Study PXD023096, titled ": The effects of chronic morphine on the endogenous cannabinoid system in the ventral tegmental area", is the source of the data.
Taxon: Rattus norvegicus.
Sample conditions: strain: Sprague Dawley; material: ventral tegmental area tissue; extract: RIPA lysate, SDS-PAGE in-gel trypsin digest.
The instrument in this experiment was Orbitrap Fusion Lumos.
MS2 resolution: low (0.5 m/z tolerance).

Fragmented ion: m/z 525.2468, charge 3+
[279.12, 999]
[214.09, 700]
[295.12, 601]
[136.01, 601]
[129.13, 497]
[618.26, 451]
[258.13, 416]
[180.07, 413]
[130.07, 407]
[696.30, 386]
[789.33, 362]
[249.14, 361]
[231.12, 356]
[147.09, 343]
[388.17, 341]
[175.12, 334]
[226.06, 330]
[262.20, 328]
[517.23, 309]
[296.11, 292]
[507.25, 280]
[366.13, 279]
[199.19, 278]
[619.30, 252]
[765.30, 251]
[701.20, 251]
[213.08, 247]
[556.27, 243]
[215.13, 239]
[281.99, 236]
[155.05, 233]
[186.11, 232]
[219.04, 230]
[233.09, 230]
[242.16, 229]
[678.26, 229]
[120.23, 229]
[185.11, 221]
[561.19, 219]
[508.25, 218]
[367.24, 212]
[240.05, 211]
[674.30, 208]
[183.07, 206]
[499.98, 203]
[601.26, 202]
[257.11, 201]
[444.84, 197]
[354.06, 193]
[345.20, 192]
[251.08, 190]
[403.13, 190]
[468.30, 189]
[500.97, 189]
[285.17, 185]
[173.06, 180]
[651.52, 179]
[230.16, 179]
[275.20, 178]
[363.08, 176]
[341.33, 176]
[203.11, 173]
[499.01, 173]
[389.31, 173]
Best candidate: FM[Oxidation]ATNDLM[Oxidation]TELQK
ID confidence: 99%
Runners-up: none in contention
PTMs: oxidation on M2 and oxidation on M8
Chemical formula: C66H108N16O24S2
Monoisotopic mass: 1572.7164 Da
Precursor error: +1.4 ppm
Explained intensity: 21%
Backbone bonds with an ion: 9 of 12
Protein match: Cullin-associated NEDD8-dissociated protein 1 (Cand1, P97536)
Residues: 24-36
Taxon: Rattus norvegicus
Precursor neutral mass: 1572.719 Da
Ion assignments: y1 at 147.09 | y2-H2O at 257.11 | y2 at 275.20 | b2 at 295.12 | b3 at 366.13 | y3 at 388.17 | y4 at 517.23 | y5-NH3 at 601.26 | y5 at 618.26 | b6-H2O at 678.26 | b6 at 696.30 | y6 at 765.30